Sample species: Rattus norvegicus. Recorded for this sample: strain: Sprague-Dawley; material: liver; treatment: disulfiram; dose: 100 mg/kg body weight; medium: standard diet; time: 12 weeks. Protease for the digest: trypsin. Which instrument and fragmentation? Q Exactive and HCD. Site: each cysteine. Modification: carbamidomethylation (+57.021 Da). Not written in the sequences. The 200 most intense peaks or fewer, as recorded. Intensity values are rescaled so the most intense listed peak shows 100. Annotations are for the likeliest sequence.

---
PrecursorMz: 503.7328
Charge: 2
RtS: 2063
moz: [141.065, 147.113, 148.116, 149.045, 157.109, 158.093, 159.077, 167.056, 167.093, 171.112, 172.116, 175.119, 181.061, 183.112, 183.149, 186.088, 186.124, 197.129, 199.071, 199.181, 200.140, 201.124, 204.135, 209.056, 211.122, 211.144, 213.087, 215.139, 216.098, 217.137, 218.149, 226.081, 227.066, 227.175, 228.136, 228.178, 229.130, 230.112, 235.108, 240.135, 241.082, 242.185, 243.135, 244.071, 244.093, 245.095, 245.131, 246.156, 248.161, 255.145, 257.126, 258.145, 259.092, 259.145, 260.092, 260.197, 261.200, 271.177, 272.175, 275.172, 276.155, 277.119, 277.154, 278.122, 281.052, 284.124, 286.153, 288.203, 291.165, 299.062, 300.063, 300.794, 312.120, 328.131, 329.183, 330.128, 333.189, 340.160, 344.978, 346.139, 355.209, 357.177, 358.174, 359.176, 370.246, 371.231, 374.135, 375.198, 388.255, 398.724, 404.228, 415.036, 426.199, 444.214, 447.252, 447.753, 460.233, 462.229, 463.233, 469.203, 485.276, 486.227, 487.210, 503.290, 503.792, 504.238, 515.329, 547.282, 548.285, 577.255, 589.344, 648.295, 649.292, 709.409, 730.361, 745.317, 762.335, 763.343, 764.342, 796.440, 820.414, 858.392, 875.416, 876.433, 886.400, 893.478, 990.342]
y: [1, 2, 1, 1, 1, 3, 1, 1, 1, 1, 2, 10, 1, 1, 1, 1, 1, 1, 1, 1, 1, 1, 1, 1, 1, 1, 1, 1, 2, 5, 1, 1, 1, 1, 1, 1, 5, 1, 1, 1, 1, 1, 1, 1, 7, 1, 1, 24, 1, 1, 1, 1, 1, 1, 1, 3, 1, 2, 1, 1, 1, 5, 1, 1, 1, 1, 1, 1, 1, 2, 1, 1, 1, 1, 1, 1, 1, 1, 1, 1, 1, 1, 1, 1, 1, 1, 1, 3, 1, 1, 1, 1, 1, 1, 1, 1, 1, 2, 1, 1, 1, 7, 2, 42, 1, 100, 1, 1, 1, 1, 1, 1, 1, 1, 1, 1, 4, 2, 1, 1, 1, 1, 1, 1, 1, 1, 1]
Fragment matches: 175.119 = y(1) +R, 333.189 = y(3) +GT, 462.229 = y(4) +E, 577.255 = y(5) +D, 648.295 = y(6) +A, 762.335 = y(7) +N, 875.416 = y(8) +L, 245.131 = b(2) +ML, 157.109 = y(1)-H2O, 158.093 = y(1)-NH3, 444.214 = y(4)-H2O, 745.317 = y(7)-NH3, 858.392 = y(8)-NH3, 217.137 = a(2), 463.233 = y(4) M+1, 763.343 = y(7) M+1, 764.342 = y(7) M+2
Leading candidate: MLNADEGTR
ID confidence: confident
Mods: none | Calculated monoisotopic mass: 1005.4549 Da | Precursor error: -3.9 ppm | Share of listed intensity explained: 11% | Cleavages seen: 7 of 8 | Measured neutral mass: 1005.451 Da | Residues the ladder does not order: G7-T8